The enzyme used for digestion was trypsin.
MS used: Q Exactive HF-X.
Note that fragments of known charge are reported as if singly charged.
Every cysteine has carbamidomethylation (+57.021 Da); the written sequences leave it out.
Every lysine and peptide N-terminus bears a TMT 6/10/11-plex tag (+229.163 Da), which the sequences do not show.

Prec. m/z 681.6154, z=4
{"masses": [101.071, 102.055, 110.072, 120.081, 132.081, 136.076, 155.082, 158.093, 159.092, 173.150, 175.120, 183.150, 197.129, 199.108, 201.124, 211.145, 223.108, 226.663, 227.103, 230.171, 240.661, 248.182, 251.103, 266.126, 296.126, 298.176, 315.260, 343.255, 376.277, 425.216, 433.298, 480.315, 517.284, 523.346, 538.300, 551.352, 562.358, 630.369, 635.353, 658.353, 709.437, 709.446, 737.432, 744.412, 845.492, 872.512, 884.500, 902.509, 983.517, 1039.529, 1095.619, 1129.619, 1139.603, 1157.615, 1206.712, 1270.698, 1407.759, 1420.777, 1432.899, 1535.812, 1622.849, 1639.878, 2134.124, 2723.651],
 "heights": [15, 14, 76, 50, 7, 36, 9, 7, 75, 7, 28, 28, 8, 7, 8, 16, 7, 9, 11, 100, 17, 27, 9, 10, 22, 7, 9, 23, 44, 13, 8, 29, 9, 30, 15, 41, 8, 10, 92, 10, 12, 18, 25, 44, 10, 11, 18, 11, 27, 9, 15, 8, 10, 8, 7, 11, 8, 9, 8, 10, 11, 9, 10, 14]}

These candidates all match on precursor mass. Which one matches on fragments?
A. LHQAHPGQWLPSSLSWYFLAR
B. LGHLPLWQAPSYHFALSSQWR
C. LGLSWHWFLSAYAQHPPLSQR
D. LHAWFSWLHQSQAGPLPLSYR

It is D, LHAWFSWLHQSQAGPLPLSYR. The matched b and y ions number 4 for A, 2 for B, 3 for C and 17 for D.

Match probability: 0.99
Annotated peaks: 175.120 y1, 425.216 y3, 538.300 y4, 635.353 y5, 845.492 y7, 902.509 y8, 343.255 b1, 480.315 b2, 240.661 b2(2+), 551.352 b3, 737.432 b4, 884.500 b5, 1157.615 b7, 1270.698 b8, 1407.759 b9, 1535.812 b10, 1622.849 b11, 158.093 y1-NH3, 1139.603 b7-H2O, 315.260 a1, 709.437 a4, 1129.619 a7, 155.082 GP internal, 183.150 PL-CO internal, 201.124 LS internal, 211.145 PL internal, 223.108 SY-CO internal, 251.103 SY internal, 266.126 HQ internal, 298.176 PLS internal, 101.071 immonium Q, 110.072 immonium H, 120.081 immonium F, 136.076 immonium Y, 159.092 immonium W, 230.171 tag ion